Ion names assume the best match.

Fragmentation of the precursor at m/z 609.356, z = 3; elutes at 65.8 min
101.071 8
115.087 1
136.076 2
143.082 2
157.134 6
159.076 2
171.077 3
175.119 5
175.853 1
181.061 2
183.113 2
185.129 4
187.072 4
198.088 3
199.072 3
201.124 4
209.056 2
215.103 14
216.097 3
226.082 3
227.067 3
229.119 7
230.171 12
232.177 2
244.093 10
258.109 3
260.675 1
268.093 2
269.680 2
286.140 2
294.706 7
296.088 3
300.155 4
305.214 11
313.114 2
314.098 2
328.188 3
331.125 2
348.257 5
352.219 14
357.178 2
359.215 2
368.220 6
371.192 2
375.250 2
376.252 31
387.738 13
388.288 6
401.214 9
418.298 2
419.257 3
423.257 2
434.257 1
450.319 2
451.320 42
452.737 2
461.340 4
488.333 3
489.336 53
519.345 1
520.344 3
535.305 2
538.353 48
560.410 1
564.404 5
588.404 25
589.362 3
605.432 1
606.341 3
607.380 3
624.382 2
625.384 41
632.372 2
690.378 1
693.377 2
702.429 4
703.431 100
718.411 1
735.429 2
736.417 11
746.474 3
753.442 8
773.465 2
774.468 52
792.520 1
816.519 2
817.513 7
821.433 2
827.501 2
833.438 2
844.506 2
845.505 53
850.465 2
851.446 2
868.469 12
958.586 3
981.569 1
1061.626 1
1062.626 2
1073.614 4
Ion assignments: 451.320 y1 +K[+304.2071]; 538.353 y2 +S; 269.680 y2^2; 625.384 y3 +S; 753.442 y4 +Q; 868.469 y5 +D; 376.252 b1 +[+304.2071]-A; 489.336 b2 +I; 588.404 b3 +V; 703.431 b4 +D; 774.468 b5 +A; 845.505 b6 +A; 958.586 b7 +L; 1073.614 b8 +D; 520.344 y2-18; 260.675 y2-18^2; 607.380 y3-18; 735.429 y4-18; 736.417 y4-17; 368.220 y4-18^2; 850.465 y5-18; 851.446 y5-17; 827.501 b6-18; 348.257 a1; 461.340 a2; 560.410 a3; 746.474 a5; 817.513 a6; 115.087 internal AA-28; 143.082 internal AA; 157.134 internal AL-28; 159.076 internal DA-28; 185.129 internal AL; 187.072 internal DA; 198.088 internal QS-18; 201.124 internal LD-28; 215.103 internal VD; 216.097 internal QS; 229.119 internal LD; 244.093 internal DQ; 258.109 internal DAA; 286.140 internal VDA; 300.155 internal ALD; 313.114 internal DQS-18; 328.188 internal IVD; 331.125 internal DQS; 357.178 internal LDQ; 371.192 internal DAAL; 101.071 imm(Q); 305.214 whole tag
ID: [+304.2071]-AIVDAALDQSSK[+304.2071]
Chance of being right: 0.99
PTMs: a TMTpro tag on the N-terminus and a TMTpro tag on K12; Calculated mass: 1825.0442 Da; Matched intensity: 80%; Bond coverage: 11 of 11; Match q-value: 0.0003; Order taken from the database: none

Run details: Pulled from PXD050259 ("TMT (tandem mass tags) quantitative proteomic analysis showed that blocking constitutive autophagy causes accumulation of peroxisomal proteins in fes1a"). Sample: Arabidopsis thaliana. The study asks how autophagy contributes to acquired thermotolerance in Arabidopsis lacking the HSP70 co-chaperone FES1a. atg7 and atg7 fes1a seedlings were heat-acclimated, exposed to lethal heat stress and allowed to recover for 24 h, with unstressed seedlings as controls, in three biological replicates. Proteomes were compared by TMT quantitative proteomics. Conditions of this sample: material: seedlings; medium: MS solid medium. Digestion was done with trypsin. Instrument: Q Exactive HF (fragmentation by HCD).